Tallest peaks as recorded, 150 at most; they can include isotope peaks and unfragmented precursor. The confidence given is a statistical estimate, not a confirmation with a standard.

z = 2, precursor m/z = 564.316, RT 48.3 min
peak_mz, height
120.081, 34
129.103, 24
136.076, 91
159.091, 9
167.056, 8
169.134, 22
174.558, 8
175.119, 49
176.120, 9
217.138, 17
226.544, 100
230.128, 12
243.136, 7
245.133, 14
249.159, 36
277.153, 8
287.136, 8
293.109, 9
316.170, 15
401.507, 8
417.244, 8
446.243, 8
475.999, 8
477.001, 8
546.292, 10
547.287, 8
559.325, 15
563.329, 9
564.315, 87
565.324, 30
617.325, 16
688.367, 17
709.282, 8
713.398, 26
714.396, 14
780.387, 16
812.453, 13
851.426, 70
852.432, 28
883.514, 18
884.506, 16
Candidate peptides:
- LMAVGPVVEGR (confident, 99%)
Mods: none
Molecular formula: C49H86N14O14S
Bonds covered: 5 of 10
Observed mass: 1126.617 Da
Ion assignments: 175.119 y1; 217.138 a2; 245.133 b2; 316.170 b3; 559.325 y5; 564.315 parent^2+; 713.398 y7; 714.396 y7 iso1
Probable second peptide in the scan: QFAYAELER, charge 2, m/z 563.78; its peaks: 417.244 y3; 546.292 y4; 617.325 y5; 780.387 y6; 851.426 y7

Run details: Source organism: Fomitopsis pinicola. Protease: trypsin. Run on Orbitrap Exploris 480.